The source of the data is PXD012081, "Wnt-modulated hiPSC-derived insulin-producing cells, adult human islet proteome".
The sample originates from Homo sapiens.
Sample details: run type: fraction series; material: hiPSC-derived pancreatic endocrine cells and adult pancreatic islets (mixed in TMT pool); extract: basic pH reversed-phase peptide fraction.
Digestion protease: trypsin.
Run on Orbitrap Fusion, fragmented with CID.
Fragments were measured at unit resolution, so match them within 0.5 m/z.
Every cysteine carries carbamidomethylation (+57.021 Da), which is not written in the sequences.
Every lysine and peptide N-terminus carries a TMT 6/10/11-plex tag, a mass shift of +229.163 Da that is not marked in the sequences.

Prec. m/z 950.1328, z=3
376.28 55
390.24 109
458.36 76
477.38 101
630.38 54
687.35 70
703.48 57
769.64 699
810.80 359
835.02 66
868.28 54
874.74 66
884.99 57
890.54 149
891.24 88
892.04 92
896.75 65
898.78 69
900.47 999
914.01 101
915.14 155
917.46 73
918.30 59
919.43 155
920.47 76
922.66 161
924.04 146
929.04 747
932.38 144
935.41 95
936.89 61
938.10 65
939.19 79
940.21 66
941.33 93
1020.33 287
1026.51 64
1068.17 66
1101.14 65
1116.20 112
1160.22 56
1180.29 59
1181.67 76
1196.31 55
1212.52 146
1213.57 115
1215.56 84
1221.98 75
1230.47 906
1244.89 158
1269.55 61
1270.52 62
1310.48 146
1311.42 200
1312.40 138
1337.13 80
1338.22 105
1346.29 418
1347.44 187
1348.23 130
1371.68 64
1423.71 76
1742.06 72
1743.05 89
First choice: CPFYAAEQDKGALEGSSCPFR [high]
Matched intensity: 29%; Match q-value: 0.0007; Source protein: Heme oxygenase 2 (HMOX2, P30519); Order not fixed by the main ion series: F3-Y4, A6-E7, Q8-D9, G11-E14, G15-C18, P19-R21
Labelled peaks:
376.28 55 ?
390.24 109 b1
458.36 76 ?
477.38 101 ?
630.38 54 ?
687.35 70 ?
703.48 57 ?
769.64 699 y12++
810.80 359 ?
835.02 66 b10++
868.28 54 b5
874.74 66 ?
884.99 57 ?
890.54 149 ?
891.24 88 y14++
892.04 92 ?
896.75 65 ?
898.78 69 ?
900.47 999 ?
914.01 101 ?
915.14 155 ?
917.46 73 ?
918.30 59 ?
919.43 155 ?
920.47 76 ?
922.66 161 ?
924.04 146 ?
929.04 747 ?
932.38 144 ?
935.41 95 ?
936.89 61 ?
938.10 65 ?
939.19 79 ?
940.21 66 ?
941.33 93 ?
1020.33 287 b14++
1026.51 64 y17++
1068.17 66 ?
1101.14 65 ?
1116.20 112 ?
1160.22 56 ?
1180.29 59 ?
1181.67 76 y19++
1196.31 55 ?
1212.52 146 ?
1213.57 115 ?
1215.56 84 b18++
1221.98 75 ?
1230.47 906 y20++
1244.89 158 ?
1269.55 61 ?
1270.52 62 ?
1310.48 146 ?
1311.42 200 b9
1312.40 138 b9 isotope
1337.13 80 ?
1338.22 105 ?
1346.29 418 ?
1347.44 187 ?
1348.23 130 ?
1371.68 64 ?
1423.71 76 ?
1742.06 72 ?
1743.05 89 ?